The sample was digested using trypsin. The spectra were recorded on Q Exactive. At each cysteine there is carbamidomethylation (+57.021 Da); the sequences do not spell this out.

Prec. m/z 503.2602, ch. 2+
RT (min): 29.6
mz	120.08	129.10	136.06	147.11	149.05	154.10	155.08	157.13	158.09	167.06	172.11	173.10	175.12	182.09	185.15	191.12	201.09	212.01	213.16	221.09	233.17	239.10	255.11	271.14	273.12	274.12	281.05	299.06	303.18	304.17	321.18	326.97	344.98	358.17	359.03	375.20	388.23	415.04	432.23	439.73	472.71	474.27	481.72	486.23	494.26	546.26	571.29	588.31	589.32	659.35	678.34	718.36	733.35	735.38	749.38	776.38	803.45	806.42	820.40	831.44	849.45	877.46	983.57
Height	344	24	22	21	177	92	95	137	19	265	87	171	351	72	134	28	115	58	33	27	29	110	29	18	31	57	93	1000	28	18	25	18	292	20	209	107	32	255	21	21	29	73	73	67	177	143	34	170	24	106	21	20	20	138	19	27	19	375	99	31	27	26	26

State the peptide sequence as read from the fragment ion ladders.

The precursor ion (m/z 503.2602, charge 2+) has a neutral mass of 1004.506 Da.

y series | from C-terminus | start H2O + H+ (19.018):
y1 175.12: +156.10 = R
y2 304.17: +129.05 = E
y3 375.20: +71.03 = A
y4 474.27: +99.07 = V
y5 588.31: +114.04 = N
y6 735.38: +147.07 = F
y7 806.42: +71.04 = A
y8 877.46: +71.04 = A
From the final y ion to the whole peptide (MH+): 128.05 = Q

The match is QAAFNVAER (calculated mass 1004.504 Da).

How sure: high, 99%
Fragment assignments:
y1+: 175.12
y2+: 304.17
y3+: 375.20
y4+: 474.27
y5+: 588.31
y6+: 735.38
y7+: 806.42
y8+: 877.46
b3+: 271.14
y1-NH3+: 158.09
y3-NH3+: 358.17
y5-NH3+: 571.29
y6-NH3+: 718.36
b2-H2O+: 182.09
a2+: 172.11
parent-H2O++: 494.26
int. AFNV: 432.23
immonium F: 120.08